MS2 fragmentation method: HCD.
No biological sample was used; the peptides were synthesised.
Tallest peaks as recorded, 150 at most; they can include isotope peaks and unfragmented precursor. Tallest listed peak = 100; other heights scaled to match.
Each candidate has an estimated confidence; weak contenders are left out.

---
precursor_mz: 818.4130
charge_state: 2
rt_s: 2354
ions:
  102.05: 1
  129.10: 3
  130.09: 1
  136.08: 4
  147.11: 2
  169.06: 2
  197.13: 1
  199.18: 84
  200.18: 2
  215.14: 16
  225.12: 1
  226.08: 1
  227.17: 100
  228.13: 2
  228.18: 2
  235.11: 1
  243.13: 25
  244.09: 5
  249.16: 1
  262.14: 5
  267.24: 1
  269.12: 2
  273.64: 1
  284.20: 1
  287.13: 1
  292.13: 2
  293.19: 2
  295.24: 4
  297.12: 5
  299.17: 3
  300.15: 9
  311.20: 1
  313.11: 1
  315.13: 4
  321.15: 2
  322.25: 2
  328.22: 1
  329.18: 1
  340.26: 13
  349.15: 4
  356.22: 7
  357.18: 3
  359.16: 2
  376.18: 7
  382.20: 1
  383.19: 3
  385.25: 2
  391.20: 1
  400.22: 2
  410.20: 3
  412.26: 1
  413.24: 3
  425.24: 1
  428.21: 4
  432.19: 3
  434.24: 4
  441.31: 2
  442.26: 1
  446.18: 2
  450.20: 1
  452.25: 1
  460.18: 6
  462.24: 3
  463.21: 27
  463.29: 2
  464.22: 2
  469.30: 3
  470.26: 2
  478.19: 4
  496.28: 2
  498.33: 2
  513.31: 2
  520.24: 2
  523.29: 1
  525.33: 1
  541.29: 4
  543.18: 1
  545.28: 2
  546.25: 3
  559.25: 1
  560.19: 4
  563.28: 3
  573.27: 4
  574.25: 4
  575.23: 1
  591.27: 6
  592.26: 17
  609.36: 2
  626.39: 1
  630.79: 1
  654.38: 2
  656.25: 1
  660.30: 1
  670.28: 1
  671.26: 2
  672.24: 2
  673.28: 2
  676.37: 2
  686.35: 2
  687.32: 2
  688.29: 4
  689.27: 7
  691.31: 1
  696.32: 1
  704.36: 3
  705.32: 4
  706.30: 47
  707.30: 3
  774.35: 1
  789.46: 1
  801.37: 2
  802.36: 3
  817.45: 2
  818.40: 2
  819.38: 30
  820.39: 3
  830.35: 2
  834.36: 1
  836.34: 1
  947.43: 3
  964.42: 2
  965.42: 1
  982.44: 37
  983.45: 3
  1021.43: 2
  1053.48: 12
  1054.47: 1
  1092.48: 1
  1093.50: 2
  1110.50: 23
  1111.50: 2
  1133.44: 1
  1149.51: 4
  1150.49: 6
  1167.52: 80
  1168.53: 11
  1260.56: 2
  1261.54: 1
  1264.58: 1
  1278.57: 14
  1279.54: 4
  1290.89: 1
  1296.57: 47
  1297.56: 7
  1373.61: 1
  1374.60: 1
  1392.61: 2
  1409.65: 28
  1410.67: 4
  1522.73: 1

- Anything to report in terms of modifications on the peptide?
  Modifications to report: none.

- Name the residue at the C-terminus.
  K, that is, lysine.

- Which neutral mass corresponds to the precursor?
  Applying (m/z − 1.00728) × 2 yields 1634.811 Da.

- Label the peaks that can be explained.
  147.11 y1; 262.14 y2; 376.18 y3; 463.21 y4; 592.26 y5; 706.30 y6; 982.44 y8; 1053.48 y9; 1110.50 y10; 1167.52 y11; 1296.57 y12; 1409.65 y13; 1522.73 y14; 227.17 b2; 340.26 b3; 469.30 b4; 654.38 b7; 129.10 y1-H2O; 130.09 y1-NH3; 359.16 y3-NH3; 446.18 y4-NH3; 574.25 y5-H2O; 575.23 y5-NH3; 688.29 y6-H2O; 689.27 y6-NH3; 801.37 y7-H2O; 802.36 y7-NH3; 1149.51 y11-H2O; 1150.49 y11-NH3; 1278.57 y12-H2O; 1279.54 y12-NH3; 1392.61 y13-NH3; 322.25 b3-H2O; 199.18 a2; 441.31 a4; 626.39 a7; 215.14 LE-CO internal; 225.12 LE-H2O internal; 226.08 NE-H2O internal; 228.13 IN internal; 235.11 AY internal; 243.13 LE internal; 244.09 NE internal; 292.13 GAY internal; 300.15 LEG internal; 315.13 EGGA internal; 349.15 GGAY internal; 356.22 LLE internal; 357.18 INE internal; 391.20 YIN internal; 413.24 LLEG internal; 462.24 AYIN internal; 520.24 YINE internal; 102.05 Imm-E; 136.08 Imm-Y; 200.18 a2 isotope; 228.18 b2 isotope; 464.22 y4 isotope; 707.30 y6 isotope; 983.45 y8 isotope; 1111.50 y10 isotope; 1168.53 y11 isotope; 1297.56 y12 isotope; 1410.67 y13 isotope

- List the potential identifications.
  LLLEGGAYINESNDK
Certainty: 99%